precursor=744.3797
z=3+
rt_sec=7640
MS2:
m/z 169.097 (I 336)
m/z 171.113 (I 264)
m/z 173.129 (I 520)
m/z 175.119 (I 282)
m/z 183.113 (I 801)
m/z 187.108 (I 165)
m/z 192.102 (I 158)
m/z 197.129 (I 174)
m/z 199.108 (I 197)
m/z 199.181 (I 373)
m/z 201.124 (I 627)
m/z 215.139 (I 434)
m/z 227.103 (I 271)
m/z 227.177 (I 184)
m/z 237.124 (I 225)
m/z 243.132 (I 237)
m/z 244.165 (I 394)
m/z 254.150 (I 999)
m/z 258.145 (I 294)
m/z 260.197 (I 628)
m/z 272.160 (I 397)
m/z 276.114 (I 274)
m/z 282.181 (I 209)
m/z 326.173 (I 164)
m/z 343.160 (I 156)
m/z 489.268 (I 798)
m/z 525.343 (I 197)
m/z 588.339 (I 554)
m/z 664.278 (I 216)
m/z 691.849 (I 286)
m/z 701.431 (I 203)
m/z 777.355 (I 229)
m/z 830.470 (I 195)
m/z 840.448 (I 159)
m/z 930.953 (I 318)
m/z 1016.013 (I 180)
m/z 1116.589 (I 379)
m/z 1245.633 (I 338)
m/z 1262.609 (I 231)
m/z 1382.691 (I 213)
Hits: {"LSAVTEFTHESAQEIVGGDLK": 0.99}
Modifications: none; Formula: C97H155N25O35; Monoisotopic mass: 2230.1117 Da; Precursor mass error: +2.5 ppm; Share of listed intensity explained: 68%; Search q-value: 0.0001; Protein: Protein disulfide-isomerase 1 (pdi-1, Q17967)
Annotation: 171.113: int. AV, 173.129: a2, 183.113: b2-18, 201.124: b2, 215.139: int. EI-28, 243.132: int. EI, 244.165: a3, 254.150: b3-18, 258.145: int. SAV, 260.197: y2, 272.160: b3, 343.160: int. GGDL, 489.268: y5, 588.339: y6, 691.849: y13^2, 830.470: y8, 930.953: y17^2, 1016.013: y19^2, 1116.589: y11, 1245.633: y12, 1382.691: y13

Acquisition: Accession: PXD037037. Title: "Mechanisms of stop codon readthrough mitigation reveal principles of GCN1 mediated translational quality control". Organisms in this study: Caenorhabditis elegans and Homo sapiens. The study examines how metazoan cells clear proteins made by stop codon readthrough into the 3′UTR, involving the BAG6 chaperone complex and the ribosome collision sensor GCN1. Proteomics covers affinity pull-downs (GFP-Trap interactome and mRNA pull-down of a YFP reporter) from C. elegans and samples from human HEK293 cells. Protease: trypsin. Fragmentation by HCD; spectra measured on Q Exactive HF.